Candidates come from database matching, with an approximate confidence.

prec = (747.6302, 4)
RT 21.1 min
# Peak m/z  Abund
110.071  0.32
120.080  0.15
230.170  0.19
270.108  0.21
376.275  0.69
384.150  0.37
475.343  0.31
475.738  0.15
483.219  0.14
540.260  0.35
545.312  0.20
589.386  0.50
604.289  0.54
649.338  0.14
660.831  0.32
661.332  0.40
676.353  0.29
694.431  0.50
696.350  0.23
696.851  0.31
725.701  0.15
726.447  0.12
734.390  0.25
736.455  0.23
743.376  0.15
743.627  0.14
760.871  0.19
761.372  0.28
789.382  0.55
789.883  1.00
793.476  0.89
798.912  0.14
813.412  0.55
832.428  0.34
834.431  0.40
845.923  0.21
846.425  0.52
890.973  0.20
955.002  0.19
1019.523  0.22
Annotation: 376.275 (y1 +K(+229.16)), 475.343 (y2 +V), 589.386 (y3 +N), 736.455 (y4 +F), 793.476 (y5 +G), 649.338 (y10 2+), 734.390 (y12 2+ +GL), 798.912 (y13 2+ +E), 834.431 (y14 2+ +A), 890.973 (y15 2+ +L), 955.002 (y16 2+ +Q), 1019.523 (y17 2+ +E), 725.701 (y18 3+ +H), 545.312 (b3 +(+229.16)-SVE), 676.353 (b4 +M), 813.412 (b5 +H), 475.738 (b6 2+ +H), 540.260 (b7 2+ +E), 604.289 (b8 2+ +Q), 660.831 (b9 2+ +L), 696.350 (b10 2+ +A), 760.871 (b11 2+ +E), 789.382 (b12 2+ +G), 845.923 (b13 2+ +L), 743.376 (precursor-NH3 4+), 110.071 (Imm-H), 120.080 (Imm-F), 230.170 (cleaved tag), 661.332 (b9 2+ 13C), 696.851 (b10 2+ 13C), 743.627 (precursor-NH3 4+ 13C), 761.372 (b11 2+ 13C), 789.883 (b12 2+ 13C)
Sequence: (+229.16)-SVEMHHEQLAEGLPGDNVGFNVK(+229.16) plus a sodium ion in place of a proton (+21.982 Da), site not determined, fairly confident
Protein: Elongation factor 1-alpha (CTHT_0012210, G0S136)
Location: 290-312
Species: Chaetomium thermophilum

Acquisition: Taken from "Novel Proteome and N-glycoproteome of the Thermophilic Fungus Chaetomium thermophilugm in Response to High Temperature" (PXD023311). The biological material was derived from Thermochaetoides thermophila. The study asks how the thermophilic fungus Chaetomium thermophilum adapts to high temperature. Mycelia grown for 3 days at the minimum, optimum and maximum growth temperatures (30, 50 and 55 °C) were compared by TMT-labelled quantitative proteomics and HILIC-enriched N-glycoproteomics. Conditions of this sample: strain: CGMCC 3.17990; material: mycelium; medium: CCM medium; time: 3 days growth; temperature: 30, 50 and 55 °C mixed in one TMT set; fraction: 14. Protein cleavage by trypsin. Fragmentation by HCD; spectra measured on Q Exactive Plus.